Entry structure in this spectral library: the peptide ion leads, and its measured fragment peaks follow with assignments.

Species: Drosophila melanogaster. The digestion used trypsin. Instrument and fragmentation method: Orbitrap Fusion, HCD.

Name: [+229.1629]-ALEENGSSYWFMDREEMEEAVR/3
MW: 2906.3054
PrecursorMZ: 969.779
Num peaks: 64
120.081 15 immonium F
136.076 23 immonium Y
158.092 9 y1-NH3
159.092 31 immonium W
175.119 69 y1
176.160 6
188.159 8
220.071 12
230.170 100 cleaved tag
248.180 22
257.160 9 y2-NH3
259.092 8 int(EE)
273.212 25 a1
301.207 40 b1
343.254 8
345.224 20 y3
376.275 24
386.296 9 a2
388.161 9
414.290 17 b2
442.192 6
474.266 22 y4
477.322 17
515.337 7 a3
543.333 23 b3
574.771 22 y9^2+
576.391 11
589.235 7
591.368 7
602.860 8
633.299 10
672.375 18 b4
690.438 6
704.449 9
734.350 21 y6
738.412 7
771.471 14
774.346 7
786.416 7 b5
843.439 11 b6
863.391 11 y7
878.991 7
908.352 17
930.472 12 b7
964.103 7 p-NH3^3+
992.434 11 y8
999.492 20 b8-H2O
1007.419 6
1017.503 15 b8
1061.952 7
1118.979 9
1131.508 8 y9-NH3
1152.574 7
1179.598 20
1218.032 9
1247.528 7
1268.554 8
1282.550 12
1295.628 6
1304.560 11
1368.090 9
1375.596 9
1376.094 18
1378.578 7
Confidence in the match: 99%

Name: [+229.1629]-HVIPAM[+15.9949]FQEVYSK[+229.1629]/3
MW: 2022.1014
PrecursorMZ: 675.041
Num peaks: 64
120.081 14 immonium F
136.076 5 immonium Y
141.102 3 int(PA-CO)
165.102 3
169.097 8 int(PA)
176.160 2
230.170 29 cleaved tag
240.098 2 int(QE-H2O)
241.082 3
248.181 5
252.134 3
258.108 5 int(QE)
267.116 4
276.134 6 int(FQ)
276.197 3
290.194 5 b3^2+
316.132 23 int(PAM[+15.9949])
338.720 7 b4^2+
339.234 4 a1
343.254 4
367.229 24 b1
374.239 14 b5^2+
376.275 24 y1
388.150 2
400.275 3
405.176 3 int(FQE)
414.291 3
423.169 3 int(M[+15.9949]FQ)
435.206 3
438.302 6 a2
447.757 13 b6^2+
463.201 4 int(PAM[+15.9949]F)
463.307 40 y2
466.297 52 b2
475.294 3
480.227 5
497.805 3
527.261 2
527.375 2
529.805 2
551.386 7 a3
553.321 3
578.378 3
579.381 100 b3
591.259 5 int(PAM[+15.9949]FQ)
608.361 2 y3-H2O
626.371 61 y3
643.406 6
643.907 33
719.477 4 a5
720.302 2 int(PAM[+15.9949]FQE)
725.439 25 y4
747.471 19 b5
760.440 2
830.509 7 b6-CH4SO
836.471 5 y5-H2O
854.482 19 y5
894.507 12 b6
944.562 2
965.513 5 y6-NH3
982.540 4 y6
1041.575 4 b7
1129.607 3 y7
1131.689 3
Confidence in the match: 99%

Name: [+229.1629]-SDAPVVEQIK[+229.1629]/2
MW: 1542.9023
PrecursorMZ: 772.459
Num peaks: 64
136.076 38
158.092 7
175.119 35
188.160 8
223.155 7
230.170 100 cleaved tag
248.180 8
253.093 12
279.097 7
288.203 15
317.202 9 b1
326.192 9
341.685 16
358.160 7
360.244 14
366.177 8
376.275 51 y1
388.239 28
393.233 12
432.230 68 b2
433.297 22
473.328 15
475.271 10 a3
489.359 20 y2
501.323 46
503.266 36 b3
522.276 14
532.365 10
545.304 36
572.360 67
587.310 9
587.645 8
600.318 12 b4
603.402 9
609.307 10
617.418 18 y3
671.392 12 a5
682.363 45
696.339 10
699.387 30 b5
735.424 11
739.901 7
740.404 11
746.461 20 y4
779.377 8
797.389 44
798.456 18 b6
845.529 15 y5
850.451 58
868.425 16
910.474 11
927.501 20 b7
955.457 21
1008.484 11
1025.500 9
1026.495 21
1041.650 22 y7
1055.556 16 b8
1078.561 18
1112.687 15 y8
1139.576 14
1327.695 13
1385.781 7
1386.783 17
Confidence in the match: 99%

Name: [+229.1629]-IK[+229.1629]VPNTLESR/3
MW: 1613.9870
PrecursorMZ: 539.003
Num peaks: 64
136.076 16
158.092 15 y1-NH3
175.119 38 y1
205.082 10
212.103 8 int(PN)
226.082 11
230.170 100 cleaved tag
245.124 13 y2-NH3
248.180 13
262.151 100 y2
288.203 9
313.150 11 int(PNT)
315.259 19 a1
336.762 20
343.254 30 b1
350.759 61 b2^2+
361.210 9
376.275 34
386.296 63
400.293 56 b3^2+
447.313 10
463.307 9
473.255 9
473.328 36
474.294 13
505.841 44 b5^2+
507.840 12
532.999 11 p-H2O^3+
533.332 15 p-NH3^3+
534.351 10
542.367 22
543.333 15
545.331 12
545.395 10
547.360 14 b6-H2O^2+
556.365 55 b6^2+
598.910 14
605.325 11 y5
612.907 26 b7^2+
636.877 27 y9^2+
642.402 10
643.405 16
644.463 11
677.428 47 b8^2+
693.419 18
700.512 13 b2
701.402 17
702.406 26
714.444 10
719.368 13 y6
721.931 11
728.937 33
729.437 82
730.441 98
772.439 13
773.443 32
789.401 21
799.580 8 b3
816.420 87 y7
915.489 18 y8
1298.743 8
1300.740 14
1304.759 17
1306.757 13
Confidence in the match: 99%

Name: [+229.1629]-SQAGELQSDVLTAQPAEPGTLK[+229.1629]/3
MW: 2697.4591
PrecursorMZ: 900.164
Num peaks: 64
136.076 3
141.102 6 int(PA-CO)
145.097 4 int(TA-CO)
155.081 4 int(PG)
169.097 12 int(PA)
173.092 6 int(TA)
175.119 7
197.128 5 int(LT-H2O)
201.087 4 int(AE)
215.139 5 int(LT)
230.170 45 cleaved tag
242.150 10 int(LQ)
248.180 9
256.129 3 int(PGT)
296.196 3
298.139 14 int(PAE)
302.134 3 int(SDV)
313.114 5 int(QSD-H2O)
317.202 5 b1
331.124 9 int(QSD)
351.684 8
359.212 4
372.743 4 y5^2+
376.275 45 y1
408.226 11
426.198 4 int(QPAE)
444.207 4 int(LQSD)
445.260 13 b2
472.255 6
489.359 18 y2
505.318 6
506.766 4
515.771 4
516.297 17 b3
549.286 5
564.279 4
573.285 3
573.319 14 b4
590.407 9 y3
619.360 5
647.428 11 y4
674.367 9 a5
702.361 90 b5
716.413 7
726.470 5 y5-H2O
743.477 3
744.481 100 y5
787.452 4 a6
815.445 43 b6
855.513 7 y6-H2O
873.523 7 y6
915.509 4 a7
943.503 21 b7
944.561 5 y7
1023.603 4 y8-H2O
1030.534 5 b8
1041.613 50 y8
1127.547 3 b9-H2O
1145.562 53 b9
1152.647 4 y9-NH3
1153.644 5 y9-NH3 isotope
1244.630 14 b10
1357.715 4 b11
1358.716 4 b11 isotope
Confidence in the match: 99%

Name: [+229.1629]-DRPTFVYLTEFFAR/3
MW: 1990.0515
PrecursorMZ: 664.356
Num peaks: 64
120.081 100 immonium F
136.076 43 immonium Y
158.092 14 y1-NH3
175.119 50 y1
219.112 8 int(FA)
229.129 11 y2-NH3
230.170 54 cleaved tag
231.097 10 int(TE)
248.180 8
337.211 8
345.196 9 b1
376.275 44
409.739 23
423.736 8 b5^2+
424.238 9 b5^2+ isotope
447.312 8
459.273 30
473.271 13 b6^2+
475.343 8
484.271 13 b2-NH3
490.318 8
516.260 8
540.292 29 y4
540.805 9
554.802 26 b7^2+
555.303 36
590.296 8
595.832 13
597.848 8
611.344 15 b8^2+
611.846 26
615.329 8
643.360 9
650.016 13
652.862 12 b9-H2O^2+
653.365 13 b9-H2O^2+ isotope
659.023 8
661.868 11 b9^2+
662.370 18
669.334 18 y5
682.371 24 b4-NH3
689.364 11
717.385 9 b10-H2O^2+
717.888 18
726.389 23 b10^2+
726.890 33 b10^2+ isotope
770.382 45 y6
786.425 8
801.445 9
812.431 8
824.438 9
829.439 24 b5-NH3
883.467 26 y7
884.469 28 y7 isotope
917.471 15
917.538 9 a6
928.509 15 b6-NH3
945.534 11 b6
1046.529 32 y8
1047.533 41 y8 isotope
1050.500 10
1108.596 11 b7
1146.596 11
1491.764 8
Confidence in the match: 99%